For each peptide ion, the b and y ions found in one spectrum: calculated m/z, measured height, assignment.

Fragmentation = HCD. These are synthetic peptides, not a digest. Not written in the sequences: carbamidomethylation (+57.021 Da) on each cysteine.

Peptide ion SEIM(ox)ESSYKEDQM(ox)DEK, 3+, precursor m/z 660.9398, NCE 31
147.113;325 y1
217.082;230 b2
276.155;957 y2
330.166;79 b3
391.182;216 y3
477.201;67 b4
519.724;180 y8++
538.218;106 y4
601.256;212 y9++
606.244;138 b5
644.772;247 y10++
666.276;340 y5
688.288;782 y11++
752.809;869 y12++
781.303;239 y6
826.327;999 y13++
910.346;419 y7
1038.441;180 y8
1201.504;104 y9
1288.536;116 y10
1375.568;107 y11

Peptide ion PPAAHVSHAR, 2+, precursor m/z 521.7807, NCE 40
175.119;999 y1
195.113;247 b2
246.156;111 y2
266.150;217 b3
285.161;58 y5++
337.187;221 b4
353.691;460 y6++
383.215;155 y3
389.209;309 y7++
399.206;84 b8++
424.728;329 y8++
470.247;740 y4
473.254;902 y9++
474.246;67 b5
569.315;734 y5
706.374;420 y6
777.411;360 y7
848.449;388 y8
945.501;466 y9

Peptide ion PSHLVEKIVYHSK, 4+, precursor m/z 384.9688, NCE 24
147.113;262 y1
161.579;62 b3++
185.092;62 b2
234.145;140 y2
267.655;107 b5++
317.171;85 y5++
322.151;211 b3
332.177;81 b6++
335.203;163 b9+++
371.204;228 y3
396.224;163 b7++
405.908;153 y10+++
435.235;363 b4
435.243;363 b11+++
437.761;133 y7++
451.594;225 y11+++
464.254;107 b12+++
480.605;999 y12+++
502.282;341 y8++
534.267;367 y4
551.816;195 y9++
608.358;168 y10++
633.336;438 y5
746.420;187 y6

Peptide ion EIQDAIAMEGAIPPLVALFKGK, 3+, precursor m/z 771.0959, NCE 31
147.113;11 y1
204.134;43 y2
243.134;51 b2
332.229;28 y3
371.193;79 b3
438.289;7 y8++
479.298;41 y4
486.219;30 b4
486.816;65 y9++
535.342;999 y10++
557.257;97 b5
591.884;17 y11++
592.382;48 y5
655.913;17 y13++
663.419;49 y6
670.341;80 b6
720.435;16 y14++
741.378;76 b7
762.487;29 y7
785.955;20 y15++
821.473;47 y16++
872.418;43 b8
875.571;14 y8
878.016;21 y17++
913.534;9 y18++
971.048;17 y19++
972.624;98 y9
1001.461;32 b9
1035.077;30 y20++
1058.482;42 b10
1069.677;847 y10
1129.519;46 b11
1182.761;52 y11
1242.604;5 b12
1253.798;11 y12
1310.819;41 y13
1439.862;20 y14
1570.903;8 y15
1641.940;7 y16

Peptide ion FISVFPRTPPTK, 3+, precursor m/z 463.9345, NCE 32
147.113;207 y1
248.160;13 y2
261.160;116 b2
345.213;49 y3
348.192;14 b3
398.737;196 y7++
442.266;132 y4
447.260;9 b4
472.272;496 y8++
521.806;95 y9++
543.314;71 y5
565.322;999 y10++
594.329;6 b5
621.864;135 y11++
699.415;33 y6
796.468;624 y7
943.536;318 y8
1042.604;30 y9
1129.636;35 y10